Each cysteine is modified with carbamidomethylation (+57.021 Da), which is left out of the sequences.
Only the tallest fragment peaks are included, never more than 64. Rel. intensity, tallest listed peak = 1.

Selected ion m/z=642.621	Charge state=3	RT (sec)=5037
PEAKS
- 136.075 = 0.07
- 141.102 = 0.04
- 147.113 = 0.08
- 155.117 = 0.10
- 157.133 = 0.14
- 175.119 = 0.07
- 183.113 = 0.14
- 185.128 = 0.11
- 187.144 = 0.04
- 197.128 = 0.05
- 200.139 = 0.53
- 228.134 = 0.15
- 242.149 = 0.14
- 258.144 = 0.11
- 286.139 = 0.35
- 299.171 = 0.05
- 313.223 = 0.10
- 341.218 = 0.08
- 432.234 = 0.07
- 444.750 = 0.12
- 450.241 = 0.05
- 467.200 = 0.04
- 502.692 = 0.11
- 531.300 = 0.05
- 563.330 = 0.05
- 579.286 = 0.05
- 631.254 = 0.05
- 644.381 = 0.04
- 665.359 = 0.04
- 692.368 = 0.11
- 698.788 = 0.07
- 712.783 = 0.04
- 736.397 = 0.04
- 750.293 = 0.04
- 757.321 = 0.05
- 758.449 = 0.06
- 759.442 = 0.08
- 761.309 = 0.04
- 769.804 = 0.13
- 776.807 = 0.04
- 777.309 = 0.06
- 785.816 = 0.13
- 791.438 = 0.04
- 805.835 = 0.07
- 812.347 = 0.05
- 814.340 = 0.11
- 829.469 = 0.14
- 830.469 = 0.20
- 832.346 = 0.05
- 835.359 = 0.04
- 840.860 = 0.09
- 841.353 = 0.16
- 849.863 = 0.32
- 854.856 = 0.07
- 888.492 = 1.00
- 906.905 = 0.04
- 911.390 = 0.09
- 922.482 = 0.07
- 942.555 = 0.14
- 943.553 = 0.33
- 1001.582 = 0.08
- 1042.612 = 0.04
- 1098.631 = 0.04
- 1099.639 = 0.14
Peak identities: 200.14 is a(2), 849.86 is y(14) 2+, 841.35 is y(14)-NH3 2+, 228.13 is b(2), 258.14 is y(2)-NH3, 814.34 is y(13) 2+, 840.86 is y(14)-H2O 2+, 147.11 is y(1), 805.84 is y(13)-NH3 2+, 922.48 is y(7), 136.08 is immonium Y, 299.17 is b(3), 757.32 is y(12) 2+, 736.40 is y(6), 665.36 is y(5)
Leading candidate: NLANSFGFDWAYNLQK, carrying a calcium ion in place of two protons (+37.947 Da) at an undetermined site
Probability: 40%
Alternatives: -
Measured neutral mass: 1924.841 Da

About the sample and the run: The sample comes from Nasonia vitripennis. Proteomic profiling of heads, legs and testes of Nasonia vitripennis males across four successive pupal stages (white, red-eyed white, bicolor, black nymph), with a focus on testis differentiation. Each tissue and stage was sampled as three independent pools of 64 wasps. Digest: trypsin. MS/MS acquired on Q Exactive HF.